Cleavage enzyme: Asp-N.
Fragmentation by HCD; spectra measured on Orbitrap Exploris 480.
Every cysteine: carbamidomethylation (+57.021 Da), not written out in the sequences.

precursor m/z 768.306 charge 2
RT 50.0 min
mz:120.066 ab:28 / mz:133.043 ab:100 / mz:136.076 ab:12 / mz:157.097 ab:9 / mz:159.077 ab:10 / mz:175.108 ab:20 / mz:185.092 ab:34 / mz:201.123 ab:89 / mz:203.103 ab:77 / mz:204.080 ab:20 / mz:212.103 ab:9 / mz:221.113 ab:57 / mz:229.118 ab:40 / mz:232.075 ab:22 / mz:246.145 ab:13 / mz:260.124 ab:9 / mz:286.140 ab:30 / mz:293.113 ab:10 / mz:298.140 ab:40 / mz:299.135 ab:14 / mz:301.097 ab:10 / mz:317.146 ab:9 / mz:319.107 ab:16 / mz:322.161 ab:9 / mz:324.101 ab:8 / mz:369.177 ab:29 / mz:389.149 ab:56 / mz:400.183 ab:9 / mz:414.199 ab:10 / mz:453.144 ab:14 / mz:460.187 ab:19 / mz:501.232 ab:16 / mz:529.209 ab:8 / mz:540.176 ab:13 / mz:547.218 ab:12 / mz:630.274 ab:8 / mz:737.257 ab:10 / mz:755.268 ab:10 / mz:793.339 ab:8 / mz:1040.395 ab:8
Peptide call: DLCASCYESGATTT - 99%
Formula: C60H94N16O27S2; Monoisotopic mass: 1534.5916 Da; Bonds covered: 7 of 13; Specificity: one end was not made by the enzyme; Residues the ladder does not order: D1-L2, C6-A11
Explained peaks: 120.066 y1; 133.043 imm(C(cam)); 136.076 imm(Y); 159.077 int(AS); 201.123 a2; 203.103 y2-H2O; 204.080 int(CA-CO); 221.113 y2; 229.118 b2; 232.075 int(CA); 293.113 int(YE); 301.097 int(CAS-H2O); 317.146 int(SGAT); 319.107 int(CAS); 322.161 y3; 324.101 int(CY); 389.149 b3; 453.144 int(CYE); 460.187 b4; 529.209 b5-H2O; 540.176 int(SCYE); 547.218 b5